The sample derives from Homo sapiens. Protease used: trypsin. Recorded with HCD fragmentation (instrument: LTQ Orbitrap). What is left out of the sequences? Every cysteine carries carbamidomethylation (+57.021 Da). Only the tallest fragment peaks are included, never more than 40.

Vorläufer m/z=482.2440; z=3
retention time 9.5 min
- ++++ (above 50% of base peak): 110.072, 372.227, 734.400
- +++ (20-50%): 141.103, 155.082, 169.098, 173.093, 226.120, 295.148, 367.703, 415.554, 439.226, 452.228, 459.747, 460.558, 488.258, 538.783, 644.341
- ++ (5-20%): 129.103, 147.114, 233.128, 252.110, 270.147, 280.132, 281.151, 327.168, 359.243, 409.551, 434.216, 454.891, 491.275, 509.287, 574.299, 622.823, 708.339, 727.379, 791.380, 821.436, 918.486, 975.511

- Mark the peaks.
  110.072 (H immonium); 129.103 (y1-H2O); 141.103 (int AP-CO); 147.114 (y1); 155.082 (int GP); 169.098 (int AP); 173.093 (a2); 226.120 (int PQ); 270.147 (a3); 280.132 (b3-H2O); 327.168 (int PATG); 367.703 (y6^2); 372.227 (y3); 415.554 (y12^3); 459.747 (y8^2); 488.258 (y9^2); 491.275 (y4-H2O); 509.287 (y4); 538.783 (y10^2); 574.299 (y11^2); 622.823 (y12^2); 734.400 (y6); 821.436 (y7); 918.486 (y8); 975.511 (y9)

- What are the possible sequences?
  EAPATGPSPQHPQK, confident, 99%